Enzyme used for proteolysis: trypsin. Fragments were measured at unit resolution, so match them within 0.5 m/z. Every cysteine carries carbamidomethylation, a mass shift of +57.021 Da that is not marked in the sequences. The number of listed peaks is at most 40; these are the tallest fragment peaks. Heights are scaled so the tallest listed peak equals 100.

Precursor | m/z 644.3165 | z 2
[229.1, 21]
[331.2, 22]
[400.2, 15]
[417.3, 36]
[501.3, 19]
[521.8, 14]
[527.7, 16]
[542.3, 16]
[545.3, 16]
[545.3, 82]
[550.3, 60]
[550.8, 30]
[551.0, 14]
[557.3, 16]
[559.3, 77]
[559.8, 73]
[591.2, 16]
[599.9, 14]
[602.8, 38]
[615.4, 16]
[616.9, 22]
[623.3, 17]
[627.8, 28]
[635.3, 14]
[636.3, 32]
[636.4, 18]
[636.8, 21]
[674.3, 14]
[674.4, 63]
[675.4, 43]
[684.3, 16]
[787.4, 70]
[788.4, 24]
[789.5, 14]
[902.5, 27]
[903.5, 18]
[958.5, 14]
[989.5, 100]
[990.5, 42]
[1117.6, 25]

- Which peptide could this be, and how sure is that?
  AVQSDLEQNQR
Certainty: almost certain

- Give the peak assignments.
  417.3 [y3]; 545.3 [y4]; 674.4 [y5]; 787.4 [y6]; 902.5 [y7]; 989.5 [y8]; 1117.6 [y9]; 559.3 [y9²⁺]; 501.3 [b5]; 400.2 [y3-NH3]; 599.9 [y10-H2O²⁺]; 635.3 [parent-H2O²⁺]; 788.4 [y6 isotope]; 903.5 [y7 isotope]; 990.5 [y8 isotope]